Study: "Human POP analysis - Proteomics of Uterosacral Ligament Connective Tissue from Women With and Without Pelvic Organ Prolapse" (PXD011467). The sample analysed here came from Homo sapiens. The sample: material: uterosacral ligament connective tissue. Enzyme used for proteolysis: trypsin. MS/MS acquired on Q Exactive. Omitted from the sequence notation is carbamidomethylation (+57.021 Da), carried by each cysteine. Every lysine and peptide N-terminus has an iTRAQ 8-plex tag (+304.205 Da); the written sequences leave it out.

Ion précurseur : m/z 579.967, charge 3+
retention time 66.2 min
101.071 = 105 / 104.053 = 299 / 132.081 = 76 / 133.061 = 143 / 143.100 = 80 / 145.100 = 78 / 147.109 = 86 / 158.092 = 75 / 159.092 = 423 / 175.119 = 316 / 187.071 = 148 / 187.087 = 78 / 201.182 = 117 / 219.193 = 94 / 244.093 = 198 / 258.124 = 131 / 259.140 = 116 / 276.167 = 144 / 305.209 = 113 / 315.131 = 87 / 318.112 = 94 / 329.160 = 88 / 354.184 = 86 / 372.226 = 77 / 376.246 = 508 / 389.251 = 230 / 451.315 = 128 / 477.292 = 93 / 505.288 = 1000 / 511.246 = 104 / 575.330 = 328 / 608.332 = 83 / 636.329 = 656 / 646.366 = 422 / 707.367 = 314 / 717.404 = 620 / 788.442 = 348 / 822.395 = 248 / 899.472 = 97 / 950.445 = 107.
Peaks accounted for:
m/z 101.071: imm(Q)
m/z 104.053: imm(M)
m/z 158.092: y1-NH3
m/z 159.092: imm(W)
m/z 175.119: y1
m/z 187.071: int(AD)
m/z 244.093: int(DQ)
m/z 258.124: int(AW)
m/z 259.140: y2-NH3
m/z 276.167: y2
m/z 315.131: int(ADQ)
m/z 318.112: int(MAD)
m/z 329.160: int(AAW)
m/z 372.226: y3-NH3
m/z 376.246: b1
m/z 389.251: y3
m/z 477.292: a2
m/z 505.288: b2
m/z 575.330: y4
m/z 608.332: a3
m/z 636.329: b3
m/z 646.366: y5
m/z 707.367: b4
m/z 717.404: y6
m/z 788.442: y7
m/z 822.395: b5
m/z 899.472: y8-NH3
m/z 950.445: b6
Leading candidate: AEMADQAAAWLTR, near certain, 99%
PTMs: only the fixed ones
Bond coverage: 12 of 12
Species: Homo sapiens
Order taken from the database: none